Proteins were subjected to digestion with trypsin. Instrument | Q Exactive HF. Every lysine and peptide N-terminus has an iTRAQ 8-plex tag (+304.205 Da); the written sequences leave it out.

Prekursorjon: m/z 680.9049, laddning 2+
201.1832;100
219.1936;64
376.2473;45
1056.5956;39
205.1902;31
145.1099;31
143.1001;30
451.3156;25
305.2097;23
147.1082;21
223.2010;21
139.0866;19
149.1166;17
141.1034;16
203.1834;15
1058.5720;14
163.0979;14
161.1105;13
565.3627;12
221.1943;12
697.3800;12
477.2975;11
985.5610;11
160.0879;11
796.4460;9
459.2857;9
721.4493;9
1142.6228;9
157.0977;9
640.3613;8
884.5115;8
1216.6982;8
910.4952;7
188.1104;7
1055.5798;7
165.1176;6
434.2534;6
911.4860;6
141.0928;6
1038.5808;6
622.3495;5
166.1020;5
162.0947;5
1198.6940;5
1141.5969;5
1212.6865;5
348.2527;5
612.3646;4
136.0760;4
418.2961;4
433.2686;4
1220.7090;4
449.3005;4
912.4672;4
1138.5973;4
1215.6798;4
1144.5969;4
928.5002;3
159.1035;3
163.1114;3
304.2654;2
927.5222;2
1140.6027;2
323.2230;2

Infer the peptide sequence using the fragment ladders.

The uncharged mass of the precursor at m/z 680.9049 (2+) is 1359.795 Da.

y series, read from the C-terminus, beginning at water plus a proton (19.018):
y1 451.3156: +432.2978 = K(+304.21)
y2 565.3627: +114.0471 = N
y(n) 721.4493: +156.0866 = perhaps R, or G + V (order unknown)
y(n) 884.5115: +163.0622 = Y
y(n) 985.5610: +101.0495 = T
Beyond the last y ion, up to the whole peptide (MH+): 375.24 = A with the terminal +304.21

b ions read from the N-terminal end; the starting point is a proton (1.007):
b1 376.2473: +375.2400 = A with the terminal +304.21
b2 477.2975: +101.0502 = T
b3 640.3613: +163.0638 = Y
b4 697.3800: +57.0187 = G
b5 796.4460: +99.0660 = V
b6 910.4952: +114.0492 = N
Difference between MH+ less water and the last b ion: 432.30 = K(+304.21)

Matched peptide: ATYGVNK. Calculated mass: 1359.797 Da.

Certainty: 99%
Peaks accounted for:
| m/z | ion |
|---|---|
| 136.0760 | imm Y |
| 305.2097 | cleaved tag |
| 348.2527 | a1 |
| 376.2473 | b1 |
| 434.2534 | y5-NH3^2 |
| 449.3005 | a2 |
| 451.3156 | y1 |
| 459.2857 | b2-H2O |
| 477.2975 | b2 |
| 565.3627 | y2 |
| 612.3646 | a3 |
| 622.3495 | b3-H2O |
| 640.3613 | b3 |
| 697.3800 | b4 |
| 721.4493 | y4 |
| 796.4460 | b5 |
| 884.5115 | y5 |
| 910.4952 | b6 |
| 985.5610 | y6 |